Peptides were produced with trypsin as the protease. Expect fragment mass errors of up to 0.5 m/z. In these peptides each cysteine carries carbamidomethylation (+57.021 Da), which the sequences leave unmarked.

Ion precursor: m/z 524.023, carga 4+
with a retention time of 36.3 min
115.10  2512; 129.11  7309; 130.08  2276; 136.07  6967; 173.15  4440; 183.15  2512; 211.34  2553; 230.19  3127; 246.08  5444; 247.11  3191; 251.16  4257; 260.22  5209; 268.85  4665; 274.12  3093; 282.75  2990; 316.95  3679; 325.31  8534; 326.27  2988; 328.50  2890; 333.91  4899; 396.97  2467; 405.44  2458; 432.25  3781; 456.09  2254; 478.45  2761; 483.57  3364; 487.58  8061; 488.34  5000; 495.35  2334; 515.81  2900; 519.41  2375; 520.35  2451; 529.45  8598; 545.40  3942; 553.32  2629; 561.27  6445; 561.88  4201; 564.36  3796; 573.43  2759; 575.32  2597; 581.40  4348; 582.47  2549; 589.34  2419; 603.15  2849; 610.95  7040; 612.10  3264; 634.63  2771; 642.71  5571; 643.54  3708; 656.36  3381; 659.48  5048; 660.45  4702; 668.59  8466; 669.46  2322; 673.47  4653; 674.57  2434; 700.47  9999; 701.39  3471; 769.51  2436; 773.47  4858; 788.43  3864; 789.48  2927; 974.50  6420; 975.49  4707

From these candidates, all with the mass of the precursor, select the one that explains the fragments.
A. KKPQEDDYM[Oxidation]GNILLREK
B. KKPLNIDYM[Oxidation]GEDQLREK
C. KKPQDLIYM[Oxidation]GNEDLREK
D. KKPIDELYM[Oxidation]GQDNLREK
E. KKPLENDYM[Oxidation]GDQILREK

B fits best. Match counts for b and y ions: 6 for A, 13 for B, 6 for C, 8 for D and 5 for E.

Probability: 99%
Matched peaks: 129.11 is y1-H2O or b2²⁺, 136.07 is imm. Y, 405.44 is b7²⁺, 432.25 is y3, 545.40 is y4, 561.27 is y9²⁺, 581.40 is b5, 642.71 is y10²⁺, 673.47 is y5, 674.57 is y5 M+1, 700.47 is y11²⁺, 788.43 is y6, 974.50 is y8, 975.49 is y8 M+1